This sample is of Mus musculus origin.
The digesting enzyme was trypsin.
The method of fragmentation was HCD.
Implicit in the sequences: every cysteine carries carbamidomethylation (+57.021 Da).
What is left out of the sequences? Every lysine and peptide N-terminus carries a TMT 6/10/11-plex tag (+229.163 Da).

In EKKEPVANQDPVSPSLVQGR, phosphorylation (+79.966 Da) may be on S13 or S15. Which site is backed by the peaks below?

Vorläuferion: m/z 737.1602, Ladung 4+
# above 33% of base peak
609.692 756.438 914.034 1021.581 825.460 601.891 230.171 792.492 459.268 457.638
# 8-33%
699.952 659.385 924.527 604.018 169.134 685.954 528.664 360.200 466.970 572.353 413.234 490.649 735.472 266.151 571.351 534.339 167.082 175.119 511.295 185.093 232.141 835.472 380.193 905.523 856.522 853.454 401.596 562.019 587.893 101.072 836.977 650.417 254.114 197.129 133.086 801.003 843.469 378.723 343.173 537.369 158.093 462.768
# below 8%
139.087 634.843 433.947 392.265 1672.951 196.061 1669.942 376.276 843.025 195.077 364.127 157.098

S13, not S15, is consistent with y(7)++ at 378.723, y(6) at 659.385 and y(7) at 756.438. The position is S13, as in EKKEPVANQDPVS(ph)PSLVQGR.

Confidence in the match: 99%
Peak labels:
609.692: b(10)+++
756.438: y(7)
914.034: b(10)++
1021.581: y(10)-H3PO4
825.460: y(8)-H3PO4
601.891: b(4)++
230.171: whole tag
792.492: b(8)++
459.268: y(4)
699.952: b(6)++
659.385: y(6)
924.527: y(9)-H3PO4
169.134: PV-CO internal
528.664: b(8)+++
360.200: y(3)
466.970: b(6)+++
572.353: y(5)
413.234: y(8)-H3PO4++
490.649: b(7)+++
735.472: b(7)++
571.351: b(9)+++
167.082: PS-H2O internal
175.119: y(1)
511.295: y(10)-H3PO4++
185.093: PS internal
232.141: y(2)
905.523: b(10)-NH3++
856.522: b(9)++
401.596: b(4)+++
101.072: Q immonium
650.417: b(5)++
197.129: PV internal
378.723: y(7)++
343.173: y(3)-NH3
537.369: b(3)++
158.093: y(1)-NH3
462.768: y(9)-H3PO4++
433.947: b(5)+++
364.127: PVS(ph) internal
157.098: PS-CO internal